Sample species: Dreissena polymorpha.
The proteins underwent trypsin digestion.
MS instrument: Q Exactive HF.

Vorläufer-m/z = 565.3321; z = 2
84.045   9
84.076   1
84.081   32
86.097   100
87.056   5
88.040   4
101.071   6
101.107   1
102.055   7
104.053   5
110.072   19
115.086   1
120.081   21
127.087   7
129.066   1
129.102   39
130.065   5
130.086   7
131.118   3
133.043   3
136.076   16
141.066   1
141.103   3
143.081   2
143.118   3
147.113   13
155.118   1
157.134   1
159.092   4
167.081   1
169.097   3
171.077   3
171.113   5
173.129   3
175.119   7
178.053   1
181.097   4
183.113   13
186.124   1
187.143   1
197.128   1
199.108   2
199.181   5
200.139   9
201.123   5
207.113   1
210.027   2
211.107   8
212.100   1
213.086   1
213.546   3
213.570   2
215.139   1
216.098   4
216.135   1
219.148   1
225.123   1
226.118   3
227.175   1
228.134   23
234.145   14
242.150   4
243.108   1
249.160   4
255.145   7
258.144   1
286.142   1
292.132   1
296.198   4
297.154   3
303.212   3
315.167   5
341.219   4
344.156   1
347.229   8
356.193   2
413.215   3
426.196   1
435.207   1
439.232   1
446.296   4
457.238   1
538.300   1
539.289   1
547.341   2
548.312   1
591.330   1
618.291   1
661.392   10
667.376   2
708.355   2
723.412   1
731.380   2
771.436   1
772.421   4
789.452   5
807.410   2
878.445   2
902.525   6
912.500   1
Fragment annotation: immonium Q-NH3 (84.045), immonium K-NH3 (84.081), immonium L/I (86.097), immonium N (87.056), immonium Q (101.071), immonium K (101.107), y1-H2O+ (129.102), y1-NH3+ (130.086), y1+ (147.113), a2+ (200.139), b2-NH3+ (211.107), y2-H2O+ (216.135), b2+ (228.134), y2+ (234.145), internal NTV-H2O (297.154), internal NTV (315.167), b3+ (341.219), internal QNT (344.156), y3+ (347.229), internal NLQ (356.193), y4+ (446.296), internal LQNT (457.238), y5+ (547.341), y6+ (661.392), y7-H2O+ (771.436), y7-NH3+ (772.421), y7+ (789.452), y8+ (902.525)
Interpretation: LNLQNTVLSK
How sure: 0.99
Lower-ranked matches: none
Modifications: none; Molecular formula: C49H88N14O16; Theoretical neutral mass: 1128.6503 Da; Error: -0.6 ppm; Backbone bonds with an ion: 8 of 9; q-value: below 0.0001; Protein: glutamate--tRNA ligase (DPMN_099583, A0A9D4LF73); Location: 430-439; Observed mass: 1128.650 Da; Residues the ladder does not order: L1-N2